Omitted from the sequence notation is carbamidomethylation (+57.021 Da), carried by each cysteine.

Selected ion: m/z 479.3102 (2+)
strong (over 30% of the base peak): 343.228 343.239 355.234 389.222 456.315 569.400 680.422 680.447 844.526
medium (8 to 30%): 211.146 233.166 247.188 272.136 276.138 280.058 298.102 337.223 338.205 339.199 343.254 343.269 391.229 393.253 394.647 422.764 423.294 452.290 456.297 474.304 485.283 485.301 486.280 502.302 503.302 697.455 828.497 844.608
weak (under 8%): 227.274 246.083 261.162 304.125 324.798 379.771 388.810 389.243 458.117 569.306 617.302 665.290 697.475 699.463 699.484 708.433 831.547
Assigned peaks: 343.239 is y3, 456.315 is y4, 569.400 is y5, 697.455 is y6, 844.526 is y7, 422.764 is y7^2+, 261.162 is b2, 389.222 is b3, 502.302 is b4, 680.422 is y6-17, 485.283 is b4-17, 233.166 is a2, 474.304 is a4, 355.234 is int QLL, 423.294 is int LLPV
Potential peptides:
- IFQLLPVK | 98%
Modified residues: none
Formula: C48H80N10O10
Monoisotopic mass: 956.6059 Da
Precursor error: -0.0 ppm
Intensity explained: 51%
Backbone bonds with an ion: 5 of 7
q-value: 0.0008
Observed mass: 956.606 Da
Order taken from the database: P6-K8

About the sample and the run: enzyme=trypsin. Which instrument? timsTOF Pro.